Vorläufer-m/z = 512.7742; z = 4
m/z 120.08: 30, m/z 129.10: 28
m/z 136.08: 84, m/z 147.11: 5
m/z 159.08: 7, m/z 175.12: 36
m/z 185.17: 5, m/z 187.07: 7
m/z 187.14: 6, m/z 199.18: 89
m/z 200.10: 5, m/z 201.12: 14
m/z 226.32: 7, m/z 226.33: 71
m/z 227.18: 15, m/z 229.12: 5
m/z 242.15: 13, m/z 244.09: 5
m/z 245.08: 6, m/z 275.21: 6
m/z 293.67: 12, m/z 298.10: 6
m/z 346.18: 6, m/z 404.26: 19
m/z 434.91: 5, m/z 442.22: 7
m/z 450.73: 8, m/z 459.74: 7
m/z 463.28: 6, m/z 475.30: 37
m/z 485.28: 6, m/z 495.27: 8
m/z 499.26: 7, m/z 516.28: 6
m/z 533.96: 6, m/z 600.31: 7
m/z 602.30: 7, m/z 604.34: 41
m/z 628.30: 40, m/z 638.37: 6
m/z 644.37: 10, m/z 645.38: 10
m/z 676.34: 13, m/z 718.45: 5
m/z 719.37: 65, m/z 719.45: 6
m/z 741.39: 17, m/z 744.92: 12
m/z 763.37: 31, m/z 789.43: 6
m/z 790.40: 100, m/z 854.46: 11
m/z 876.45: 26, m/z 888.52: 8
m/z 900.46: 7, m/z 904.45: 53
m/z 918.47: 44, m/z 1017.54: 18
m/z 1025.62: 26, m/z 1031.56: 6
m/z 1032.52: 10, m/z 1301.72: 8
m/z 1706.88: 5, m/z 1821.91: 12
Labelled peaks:
ion	m/z
imm Y	136.08
int(AD-CO)	159.08
y1	175.12
int(AD)	187.07
a2	199.18
int(QA)	200.10
int(ID-CO)	201.12
b2	227.18
int(ID)	229.12
int(LQ)	242.15
int(NE)	244.09
int(DE)	245.08
y5-H2O++	293.67
y3	404.26
y8-H2O++	450.73
y8++	459.74
y4	475.30
int(DLRN)	499.26
y9++	516.28
y5	604.34
y6	719.37
y7	790.40
b7	854.46
y8	918.47
b8	1017.54
y9	1031.56
y14	1706.88
y15	1821.91
Peptide candidates:
1) LIDLRNEYLQADEATKR, probability 0.99
Modifications: none
Elemental formula: C88H146N26O30
Intensity explained: 57%
Bond coverage: 11 of 16
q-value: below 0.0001
Observed mass: 2047.068 Da

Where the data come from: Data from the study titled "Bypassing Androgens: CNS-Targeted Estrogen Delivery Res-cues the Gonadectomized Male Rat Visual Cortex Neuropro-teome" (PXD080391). Sample source (organism): Rattus norvegicus. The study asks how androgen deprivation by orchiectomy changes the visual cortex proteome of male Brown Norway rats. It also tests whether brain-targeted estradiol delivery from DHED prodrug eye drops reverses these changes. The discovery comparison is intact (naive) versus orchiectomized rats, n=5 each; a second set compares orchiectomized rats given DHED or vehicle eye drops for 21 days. Experimental condition: strain: Brown Norway; material: visual cortex; treatment: orchiectomy. The proteins had been digested by trypsin. Spectrometer: Orbitrap Exploris 480.